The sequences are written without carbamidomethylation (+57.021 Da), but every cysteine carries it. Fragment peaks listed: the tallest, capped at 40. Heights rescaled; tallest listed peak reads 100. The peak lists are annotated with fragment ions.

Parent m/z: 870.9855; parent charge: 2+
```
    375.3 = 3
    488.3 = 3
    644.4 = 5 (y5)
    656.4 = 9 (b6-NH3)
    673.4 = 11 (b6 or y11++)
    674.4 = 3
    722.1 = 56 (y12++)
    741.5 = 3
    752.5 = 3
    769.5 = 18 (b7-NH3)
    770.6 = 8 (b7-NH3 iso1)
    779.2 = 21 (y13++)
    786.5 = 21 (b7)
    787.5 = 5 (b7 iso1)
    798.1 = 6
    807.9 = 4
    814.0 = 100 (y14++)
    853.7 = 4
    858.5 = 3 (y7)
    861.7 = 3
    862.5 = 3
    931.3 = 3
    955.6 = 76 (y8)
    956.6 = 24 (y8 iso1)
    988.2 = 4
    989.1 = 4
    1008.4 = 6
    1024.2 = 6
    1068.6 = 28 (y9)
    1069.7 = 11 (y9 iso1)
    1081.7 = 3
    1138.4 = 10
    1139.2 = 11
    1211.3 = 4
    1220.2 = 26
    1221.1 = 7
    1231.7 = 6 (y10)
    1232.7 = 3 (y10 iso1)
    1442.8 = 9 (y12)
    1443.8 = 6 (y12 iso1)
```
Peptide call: IANPNYLPTLQDILR
Confidence: 99%
Molecular formula: C79H129N21O23
Mass error: -0.3 ppm
Explained intensity: 78%
Bonds covered: 8 of 14
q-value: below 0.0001
Source protein: Guanine nucleotide-binding protein subunit alpha (CGI_10011708, K1QAV0)
Location: 161-175
Taxon: Magallana gigas

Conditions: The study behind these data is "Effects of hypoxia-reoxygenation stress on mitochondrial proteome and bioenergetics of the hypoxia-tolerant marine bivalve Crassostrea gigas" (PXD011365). The sample was obtained from Magallana gigas. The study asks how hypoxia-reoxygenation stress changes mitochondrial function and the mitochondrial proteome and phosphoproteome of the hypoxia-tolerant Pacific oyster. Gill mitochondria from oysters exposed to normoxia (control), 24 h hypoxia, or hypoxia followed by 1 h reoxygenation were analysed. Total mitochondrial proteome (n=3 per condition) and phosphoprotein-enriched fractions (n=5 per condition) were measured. Gill mitochondria isolated; total proteins separated by 1D PAGE and in-gel trypsin digested (LTQ Orbitrap Classic), or phosphoproteins enriched with Pro-Q Diamond, short 1D PAGE cleanup, in-gel digestion, StageTips; C18 nanoLC, data-dependent CID MS/MS on LTQ Orbitrap Velos. Sample conditions: material: gill mitochondria; extract: phosphoprotein-enriched mitochondrial proteins. Digestion enzyme: trypsin. Fragment tolerance: 0.5 m/z.